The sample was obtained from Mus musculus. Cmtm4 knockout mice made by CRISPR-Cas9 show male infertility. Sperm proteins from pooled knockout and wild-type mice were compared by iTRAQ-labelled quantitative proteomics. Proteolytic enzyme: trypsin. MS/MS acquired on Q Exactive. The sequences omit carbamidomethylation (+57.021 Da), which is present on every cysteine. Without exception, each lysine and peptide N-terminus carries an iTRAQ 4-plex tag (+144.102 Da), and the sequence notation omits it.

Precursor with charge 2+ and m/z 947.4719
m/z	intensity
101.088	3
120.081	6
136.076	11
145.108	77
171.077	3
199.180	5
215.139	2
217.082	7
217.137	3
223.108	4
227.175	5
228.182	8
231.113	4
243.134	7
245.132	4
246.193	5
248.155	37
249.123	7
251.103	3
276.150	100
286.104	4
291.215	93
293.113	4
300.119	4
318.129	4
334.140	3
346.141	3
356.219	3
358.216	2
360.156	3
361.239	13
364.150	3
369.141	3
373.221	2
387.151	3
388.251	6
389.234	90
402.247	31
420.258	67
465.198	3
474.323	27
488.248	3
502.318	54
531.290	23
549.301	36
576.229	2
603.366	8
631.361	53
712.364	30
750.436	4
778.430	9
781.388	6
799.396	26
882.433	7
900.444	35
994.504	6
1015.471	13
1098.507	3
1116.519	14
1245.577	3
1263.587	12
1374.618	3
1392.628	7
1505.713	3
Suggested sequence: MLLEFTDTSYEEK (99%)
Modified residues: only the fixed ones
Chemical formula: C79[13C]6H132N16[15N]2O28S
Theoretical neutral mass: 1892.9321 Da
Error: -1.5 ppm
Explained intensity: 94%
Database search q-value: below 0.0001
Source protein: Glutathione S-transferase Mu 5 (Gstm5, P48774)
Protein positions: 22-34
Organism: Mus musculus
Measured neutral mass: 1892.929 Da
Order not shown by the fragments: none
Fragment annotation: 291.215 (y(1)); 420.258 (y(2)); 549.301 (y(3)); 712.364 (y(4)); 799.396 (y(5)); 900.444 (y(6)); 1015.471 (y(7)); 1116.519 (y(8)); 1263.587 (y(9)); 1392.628 (y(10)); 1505.713 (y(11)); 276.150 (b(1)); 389.234 (b(2)); 502.318 (b(3)); 631.361 (b(4)); 778.430 (b(5)); 994.504 (b(7)); 402.247 (y(2)-H2O); 531.290 (y(3)-H2O); 781.388 (y(5)-H2O); 882.433 (y(6)-H2O); 1098.507 (y(8)-H2O); 1245.577 (y(9)-H2O); 1374.618 (y(10)-H2O); 248.155 (a(1)); 361.239 (a(2)); 474.323 (a(3)); 603.366 (a(4)); 750.436 (a(5)); 199.180 (internal LL-CO); 215.139 (internal LE-CO); 217.082 (internal TD); 223.108 (internal SY-CO); 227.175 (internal LL); 231.113 (internal FT-H2O); 243.134 (internal LE); 249.123 (internal FT); 251.103 (internal SY); 293.113 (internal YE); 300.119 (internal TDT-H2O); 318.129 (internal TDT); 346.141 (internal FTD-H2O); 356.219 (internal LLE); 364.150 (internal FTD); 465.198 (internal FTDT); 120.081 (imm. F); 136.076 (imm. Y); 145.108 (tag ion)